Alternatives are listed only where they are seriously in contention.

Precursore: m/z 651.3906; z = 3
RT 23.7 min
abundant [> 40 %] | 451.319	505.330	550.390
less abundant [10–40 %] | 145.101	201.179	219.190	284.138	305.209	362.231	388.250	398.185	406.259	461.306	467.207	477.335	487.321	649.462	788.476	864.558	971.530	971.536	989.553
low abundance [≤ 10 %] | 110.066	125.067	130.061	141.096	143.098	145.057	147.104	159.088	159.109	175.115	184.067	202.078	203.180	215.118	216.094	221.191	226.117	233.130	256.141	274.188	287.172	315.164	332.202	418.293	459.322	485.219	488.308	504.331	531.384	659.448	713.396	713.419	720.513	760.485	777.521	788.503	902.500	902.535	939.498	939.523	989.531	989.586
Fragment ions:
451.319 → y(1)
550.390 → y(2)
649.462 → y(3)
777.521 → y(5)
864.558 → y(6)
406.259 → b(1)
505.330 → b(2)
788.476 → b(4)
902.500 → b(5)
989.531 → b(6)
760.485 → y(5)-NH3
487.321 → b(2)-H2O
971.530 → b(6)-H2O
477.335 → a(2)
284.138 → int PW
398.185 → int PWN
485.219 → int PWNS
Candidate: [iTRAQ8plex]-TVPWNSVSGAVVK[iTRAQ8plex], 99%
Formula: C75[13C]14H146N22[15N]2O24
Calculated mass: 1951.1352 Da
Backbone bonds with an ion: 10 of 12
Measured neutral mass: 1951.150 Da
Order taken from the database: P3-W4, G9-A10

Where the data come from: Material from Arachis hypogaea was analysed. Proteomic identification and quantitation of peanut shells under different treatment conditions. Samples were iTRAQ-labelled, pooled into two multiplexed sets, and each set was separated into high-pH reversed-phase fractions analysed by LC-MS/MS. Sample conditions: run type: fraction series; material: shell; extract: high-pH reversed-phase peptide fraction; itraq channels: mixed treatment conditions. Protein digestion was performed with trypsin. Acquisition instrument: TripleTOF 5600.